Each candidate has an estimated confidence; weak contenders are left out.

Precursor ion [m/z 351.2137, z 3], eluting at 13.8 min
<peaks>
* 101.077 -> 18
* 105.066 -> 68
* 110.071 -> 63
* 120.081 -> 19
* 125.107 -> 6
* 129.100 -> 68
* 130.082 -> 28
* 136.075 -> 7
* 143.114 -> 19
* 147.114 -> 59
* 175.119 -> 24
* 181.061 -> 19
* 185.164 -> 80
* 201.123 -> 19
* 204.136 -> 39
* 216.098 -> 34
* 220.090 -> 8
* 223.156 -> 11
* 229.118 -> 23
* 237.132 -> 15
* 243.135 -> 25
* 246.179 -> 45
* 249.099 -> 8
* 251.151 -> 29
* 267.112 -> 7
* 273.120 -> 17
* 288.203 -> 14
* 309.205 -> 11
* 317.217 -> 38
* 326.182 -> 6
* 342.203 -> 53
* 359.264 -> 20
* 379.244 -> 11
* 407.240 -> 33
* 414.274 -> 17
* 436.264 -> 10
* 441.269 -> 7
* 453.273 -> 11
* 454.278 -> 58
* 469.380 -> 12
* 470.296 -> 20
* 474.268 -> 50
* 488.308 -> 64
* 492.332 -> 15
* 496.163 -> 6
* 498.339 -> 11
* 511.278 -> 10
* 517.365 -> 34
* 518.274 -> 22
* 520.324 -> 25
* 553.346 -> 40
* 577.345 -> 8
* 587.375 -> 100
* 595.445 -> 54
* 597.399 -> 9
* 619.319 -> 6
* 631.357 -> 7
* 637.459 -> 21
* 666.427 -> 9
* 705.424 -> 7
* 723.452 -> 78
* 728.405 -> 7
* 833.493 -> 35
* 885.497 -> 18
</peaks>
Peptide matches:
#1 LSQGLVHLGK (almost certain)
Chemical formula: C47H82N14O13 | Calculated mass: 1050.6186 Da | Explained intensity: 28% | Cleavages seen: 8 of 9 | Order taken from the database: L1-S2
Fragment matches: immonium H (110.071), y1 (147.114), b2 (201.123), y2 (204.136), internal SQG (273.120), y3 (317.217), internal GLVH (407.240), y4-H2O (436.264), b9^2 (453.273), y4 (454.278), y5 (553.346), y6 (666.427), y7 (723.452)

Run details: Cleaved with trypsin.